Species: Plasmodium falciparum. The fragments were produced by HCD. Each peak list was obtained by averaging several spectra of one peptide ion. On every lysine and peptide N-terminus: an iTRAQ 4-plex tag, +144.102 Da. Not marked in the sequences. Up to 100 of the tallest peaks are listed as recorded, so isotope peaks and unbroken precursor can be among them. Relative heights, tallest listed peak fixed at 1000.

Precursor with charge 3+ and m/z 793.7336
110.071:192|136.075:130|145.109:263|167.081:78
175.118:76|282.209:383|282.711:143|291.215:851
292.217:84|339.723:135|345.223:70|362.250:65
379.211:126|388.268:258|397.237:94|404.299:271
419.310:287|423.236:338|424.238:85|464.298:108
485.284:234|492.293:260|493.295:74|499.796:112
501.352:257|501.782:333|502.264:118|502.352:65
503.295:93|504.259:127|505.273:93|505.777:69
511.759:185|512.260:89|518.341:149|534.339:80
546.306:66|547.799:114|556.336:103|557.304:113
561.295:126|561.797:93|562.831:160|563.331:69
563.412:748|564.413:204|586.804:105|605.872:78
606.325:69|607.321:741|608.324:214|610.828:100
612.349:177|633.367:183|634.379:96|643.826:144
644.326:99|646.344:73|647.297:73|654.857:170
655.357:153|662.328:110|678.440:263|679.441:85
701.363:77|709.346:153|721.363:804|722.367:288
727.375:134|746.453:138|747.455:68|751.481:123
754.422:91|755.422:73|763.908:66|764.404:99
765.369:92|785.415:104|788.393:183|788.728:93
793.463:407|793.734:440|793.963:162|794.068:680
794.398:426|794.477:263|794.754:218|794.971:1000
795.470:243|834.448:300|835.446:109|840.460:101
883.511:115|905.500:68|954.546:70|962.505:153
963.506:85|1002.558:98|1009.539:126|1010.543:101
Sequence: SFLDNIQMNYSEDDKK
Confidence in the match: 0.99
Other contenders: -
Matched intensity: 48%
Bond coverage: 13 of 15
Matched peaks: 136.075 is immonium Y, 145.109 is cleaved tag, 282.209 is y2++, 282.711 is y2++ isotope, 291.215 is y1, 292.217 is y1 isotope, 339.723 is y3++, 379.211 is b2, 397.237 is y4++, 464.298 is a3, 492.293 is b3, 493.295 is b3 isotope, 505.273 is y6++, 505.777 is y6++ isotope, 563.412 is y2, 564.413 is y2 isotope, 586.804 is y7++, 607.321 is b4, 608.324 is b4 isotope, 643.826 is y8++, 644.326 is y8++ isotope, 678.440 is y3, 679.441 is y3 isotope, 709.346 is y9++, 721.363 is b5, 722.367 is b5 isotope, 793.734 is precursor+++, 794.068 is precursor+++ isotope, 794.398 is precursor+++ 2nd isotope, 834.448 is b6, 835.446 is b6 isotope, 962.505 is b7, 963.506 is b7 isotope, 1009.539 is y6, 1010.543 is y6 isotope